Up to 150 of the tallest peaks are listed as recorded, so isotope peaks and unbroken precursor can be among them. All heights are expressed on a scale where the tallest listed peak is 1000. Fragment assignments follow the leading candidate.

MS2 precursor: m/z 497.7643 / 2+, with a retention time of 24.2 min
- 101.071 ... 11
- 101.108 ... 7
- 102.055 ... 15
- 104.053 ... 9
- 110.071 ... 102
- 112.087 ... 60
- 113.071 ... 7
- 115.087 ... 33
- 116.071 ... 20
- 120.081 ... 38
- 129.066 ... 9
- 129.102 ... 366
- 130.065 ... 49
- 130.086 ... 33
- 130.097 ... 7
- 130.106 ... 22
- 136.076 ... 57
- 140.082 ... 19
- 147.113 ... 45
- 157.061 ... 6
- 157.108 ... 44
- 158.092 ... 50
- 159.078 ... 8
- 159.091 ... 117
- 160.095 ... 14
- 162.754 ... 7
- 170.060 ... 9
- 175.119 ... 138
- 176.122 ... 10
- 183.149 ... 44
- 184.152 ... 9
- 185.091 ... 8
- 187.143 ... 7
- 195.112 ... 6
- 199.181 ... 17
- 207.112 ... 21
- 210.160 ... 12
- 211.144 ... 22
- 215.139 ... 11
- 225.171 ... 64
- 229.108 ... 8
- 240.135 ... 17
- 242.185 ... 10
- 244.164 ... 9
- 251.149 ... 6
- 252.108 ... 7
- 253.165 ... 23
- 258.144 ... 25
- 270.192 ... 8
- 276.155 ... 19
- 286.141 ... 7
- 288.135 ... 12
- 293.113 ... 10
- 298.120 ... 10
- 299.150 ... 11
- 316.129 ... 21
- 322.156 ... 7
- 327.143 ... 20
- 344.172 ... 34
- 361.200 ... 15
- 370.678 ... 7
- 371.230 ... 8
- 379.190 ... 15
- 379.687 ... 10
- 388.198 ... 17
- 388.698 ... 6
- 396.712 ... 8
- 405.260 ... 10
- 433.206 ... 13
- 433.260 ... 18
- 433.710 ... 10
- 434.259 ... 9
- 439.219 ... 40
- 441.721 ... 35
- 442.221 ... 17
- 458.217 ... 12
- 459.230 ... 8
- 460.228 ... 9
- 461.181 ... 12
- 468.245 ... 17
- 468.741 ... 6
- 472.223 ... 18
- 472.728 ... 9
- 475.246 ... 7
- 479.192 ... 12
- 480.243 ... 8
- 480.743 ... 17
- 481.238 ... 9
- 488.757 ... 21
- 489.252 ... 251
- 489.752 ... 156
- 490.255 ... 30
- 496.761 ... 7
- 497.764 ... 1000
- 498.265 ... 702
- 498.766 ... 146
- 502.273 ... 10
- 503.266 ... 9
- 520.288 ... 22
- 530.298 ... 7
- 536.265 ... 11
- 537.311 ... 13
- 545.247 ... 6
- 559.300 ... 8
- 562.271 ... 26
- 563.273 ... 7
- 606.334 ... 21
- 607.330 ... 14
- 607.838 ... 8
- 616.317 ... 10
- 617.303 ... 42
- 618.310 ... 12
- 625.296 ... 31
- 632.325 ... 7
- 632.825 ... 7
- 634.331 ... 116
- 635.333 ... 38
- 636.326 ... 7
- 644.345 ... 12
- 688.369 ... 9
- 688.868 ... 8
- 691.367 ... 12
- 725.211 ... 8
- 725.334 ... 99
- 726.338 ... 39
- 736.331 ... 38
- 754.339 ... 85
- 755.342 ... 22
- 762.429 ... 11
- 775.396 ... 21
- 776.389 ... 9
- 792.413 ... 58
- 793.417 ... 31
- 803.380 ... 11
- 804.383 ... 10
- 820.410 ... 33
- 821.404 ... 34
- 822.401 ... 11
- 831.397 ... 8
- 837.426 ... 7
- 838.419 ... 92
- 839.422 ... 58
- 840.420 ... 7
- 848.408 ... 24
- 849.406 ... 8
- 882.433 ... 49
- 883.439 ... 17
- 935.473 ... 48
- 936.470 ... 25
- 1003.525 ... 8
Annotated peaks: Imm-R-NH3 (112.087), Imm-Y (136.076), y1-H2O (157.108), y1-NH3 (158.092), Imm-W (159.091), Imm-W iso1 (160.095), y1 (175.119), y1 iso1 (176.122), b2-NH3 (253.165), b2 (270.192), y2-NH3 (344.172), y2 (361.200), a3 (405.260), b3 (433.260), y3-NH3 (458.217), y3 (475.246), p-H2O++ (488.757), p-NH3++ (489.252), p-NH3++ iso1 (489.752), p-NH3++ iso2 (490.255), p++ (497.764), p++ iso1 (498.265), p++ iso2 (498.766), b4-H2O (502.273), b4-NH3 (503.266), b4 (520.288), y4-NH3 (545.247), y4 (562.271), y4 iso1 (563.273), a5 (606.334), b5-H2O (616.317), b5-NH3 (617.303), b5-NH3 iso1 (618.310), b5 (634.331), b5 iso1 (635.333), y5 (725.334), y5 iso1 (726.338), a6 (792.413), a6 iso1 (793.417), b6-NH3 (803.380), b6-NH3 iso1 (804.383), b6 (820.410), y6 (838.419), y6 iso1 (839.422), y6 iso2 (840.420)
Ranking:
* RLYSNWR | 0.99
PTMs: none
Molecular formula: C45H67N15O11
Theoretical neutral mass: 993.5144 Da
Explained intensity: 63%
Bonds covered: 6 of 6
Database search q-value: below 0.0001
From protein: FACT complex subunit SPT16 (SUPT16H, Q9Y5B9)
Protein positions: 16-22
Protein's organism: Homo sapiens
Observed mass: 993.514 Da

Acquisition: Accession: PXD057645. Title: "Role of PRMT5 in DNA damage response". The material is from Homo sapiens. Recorded for this sample: treatment: untreated. Cleavage enzyme: trypsin. The mass spectrometer used was Orbitrap Exploris 240, with HCD as the fragmentation method.